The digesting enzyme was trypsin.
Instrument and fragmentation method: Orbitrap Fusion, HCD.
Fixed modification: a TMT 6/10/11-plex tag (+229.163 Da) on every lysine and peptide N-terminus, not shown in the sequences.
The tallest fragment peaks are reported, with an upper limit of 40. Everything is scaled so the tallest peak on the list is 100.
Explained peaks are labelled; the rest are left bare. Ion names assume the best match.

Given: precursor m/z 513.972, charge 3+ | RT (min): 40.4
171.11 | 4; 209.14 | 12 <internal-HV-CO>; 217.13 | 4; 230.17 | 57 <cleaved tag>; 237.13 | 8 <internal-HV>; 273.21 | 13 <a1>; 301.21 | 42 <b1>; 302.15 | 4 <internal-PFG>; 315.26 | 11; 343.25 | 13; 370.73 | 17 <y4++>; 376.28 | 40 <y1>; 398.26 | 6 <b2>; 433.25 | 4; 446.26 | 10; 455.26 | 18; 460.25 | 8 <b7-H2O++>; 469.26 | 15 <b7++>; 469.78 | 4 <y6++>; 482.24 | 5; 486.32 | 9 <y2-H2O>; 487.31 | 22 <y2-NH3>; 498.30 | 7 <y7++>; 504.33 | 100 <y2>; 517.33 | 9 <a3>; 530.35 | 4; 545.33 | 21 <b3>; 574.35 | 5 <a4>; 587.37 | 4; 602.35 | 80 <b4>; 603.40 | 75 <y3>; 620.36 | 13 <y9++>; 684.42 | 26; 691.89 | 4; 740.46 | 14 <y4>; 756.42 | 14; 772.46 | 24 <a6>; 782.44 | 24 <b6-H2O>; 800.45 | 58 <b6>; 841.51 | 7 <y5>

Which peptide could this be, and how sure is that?
APFGPTHVQK (prob. 0.99)

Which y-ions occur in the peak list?
y1, y2, y3, y4, y5, y6, y7 and y9.

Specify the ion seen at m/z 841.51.
At m/z 841.51: y5, corresponding to the last 5 residues (THVQK), charge 1+.

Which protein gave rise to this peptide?
Alpha-aminoadipic semialdehyde synthase, mitochondrial (BEST:CK02318, Q6NP53), residues 74 to 83; the same sequence is also encoded elsewhere (other genes: 1).